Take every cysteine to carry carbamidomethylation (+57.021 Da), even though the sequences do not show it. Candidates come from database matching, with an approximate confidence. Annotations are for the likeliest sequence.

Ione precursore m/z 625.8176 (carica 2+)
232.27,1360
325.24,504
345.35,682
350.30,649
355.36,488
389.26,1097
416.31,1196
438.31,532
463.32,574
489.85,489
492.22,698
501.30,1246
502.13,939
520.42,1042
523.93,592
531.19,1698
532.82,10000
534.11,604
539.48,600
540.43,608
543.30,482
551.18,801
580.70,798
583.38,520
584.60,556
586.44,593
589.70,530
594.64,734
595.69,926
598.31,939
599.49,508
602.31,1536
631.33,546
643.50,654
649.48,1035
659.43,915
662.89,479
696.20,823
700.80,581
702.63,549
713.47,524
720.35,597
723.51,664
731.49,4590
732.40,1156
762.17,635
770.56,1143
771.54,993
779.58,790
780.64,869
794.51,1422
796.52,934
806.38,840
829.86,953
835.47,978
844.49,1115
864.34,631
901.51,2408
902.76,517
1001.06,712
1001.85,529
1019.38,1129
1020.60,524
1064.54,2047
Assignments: 232.27 is y2, 345.35 is y3, 350.30 is b3, 389.26 is b4-H2O, 416.31 is y4, 492.22 is a5, 520.42 is b5, 531.19 is y5, 532.82 is y10^2, 602.31 is y6, 631.33 is b6-H2O, 649.48 is b6, 713.47 is y7-H2O, 720.35 is b7, 731.49 is y7, 732.40 is y7 13C, 835.47 is b8, 844.49 is y8, 901.51 is y9, 1019.38 is b10, 1064.54 is y10
Ranked matches:
1) SVYGLEADAIGR 90%
Precursor mass error: -7.7 ppm
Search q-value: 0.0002
Neutral mass: 1249.621 Da
Order not fixed by the main ion series: S1-V2, G11-R12

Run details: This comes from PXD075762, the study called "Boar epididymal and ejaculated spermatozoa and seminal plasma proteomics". The sample was obtained from Sus scrofa domesticus. Experimental condition: strain: Pietrain; material: ejaculated spermatozoa; health: mature fertile; fraction: gel band 3; extract: SDS extraction, SDS-PAGE in-gel tryptic digest. The enzyme used for digestion was trypsin. Fragmentation: CID; instrument: LTQ Orbitrap Velos. Fragment m/z values are accurate only to about 0.5.